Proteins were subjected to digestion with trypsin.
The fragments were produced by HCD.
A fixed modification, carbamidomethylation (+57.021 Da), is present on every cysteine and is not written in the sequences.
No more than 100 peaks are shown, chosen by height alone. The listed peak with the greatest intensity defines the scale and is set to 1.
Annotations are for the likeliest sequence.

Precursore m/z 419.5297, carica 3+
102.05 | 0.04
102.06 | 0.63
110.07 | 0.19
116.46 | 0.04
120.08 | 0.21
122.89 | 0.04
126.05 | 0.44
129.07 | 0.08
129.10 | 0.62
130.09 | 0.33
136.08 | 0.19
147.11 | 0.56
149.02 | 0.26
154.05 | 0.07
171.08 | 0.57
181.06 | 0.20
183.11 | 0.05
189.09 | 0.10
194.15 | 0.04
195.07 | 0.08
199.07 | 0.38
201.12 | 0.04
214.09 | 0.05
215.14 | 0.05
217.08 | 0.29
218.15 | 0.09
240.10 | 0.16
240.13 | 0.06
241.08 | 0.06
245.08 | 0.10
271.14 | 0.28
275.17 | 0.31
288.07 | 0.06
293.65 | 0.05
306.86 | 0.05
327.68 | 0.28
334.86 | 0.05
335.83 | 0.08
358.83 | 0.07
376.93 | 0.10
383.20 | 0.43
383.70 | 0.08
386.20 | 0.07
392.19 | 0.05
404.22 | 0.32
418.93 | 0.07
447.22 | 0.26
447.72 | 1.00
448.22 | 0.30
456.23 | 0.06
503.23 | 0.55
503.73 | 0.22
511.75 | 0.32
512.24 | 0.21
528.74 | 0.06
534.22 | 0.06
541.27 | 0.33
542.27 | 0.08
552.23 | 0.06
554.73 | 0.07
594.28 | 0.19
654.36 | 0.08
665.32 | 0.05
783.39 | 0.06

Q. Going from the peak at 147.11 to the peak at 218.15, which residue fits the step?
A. Difference 71.04, in line with alanine (A) (residue mass 71.04).

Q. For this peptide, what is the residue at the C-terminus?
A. Lysine, i.e. K.

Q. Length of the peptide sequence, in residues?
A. The peptide is 11 residues long.

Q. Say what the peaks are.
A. 147.11 = y1+; 218.15 = y2+; 275.17 = y3+; 404.22 = y4+; 541.27 = y5+; 271.14 = y5++; 654.36 = y6+; 327.68 = y6++; 783.39 = y7+; 456.23 = y8++; 217.08 = b2+; 129.10 = y1-H2O+; 130.09 = y1-NH3+; 201.12 = y2-NH3+; 386.20 = y4-H2O+; 383.20 = y7-H2O++; 447.22 = y8-H2O++; 447.72 = y8-NH3++; 511.75 = y9-H2O++; 512.24 = y9-NH3++; 199.07 = b2-H2O+; 102.06 = a1+; 189.09 = a2+; 129.07 = int GA; 110.07 = immonium H; 383.70 = y7-H2O++ 13C; 448.22 = y8-NH3++ 13C; 542.27 = y5+ 13C

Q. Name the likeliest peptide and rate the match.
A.
  ESEQELHEGAK 0.99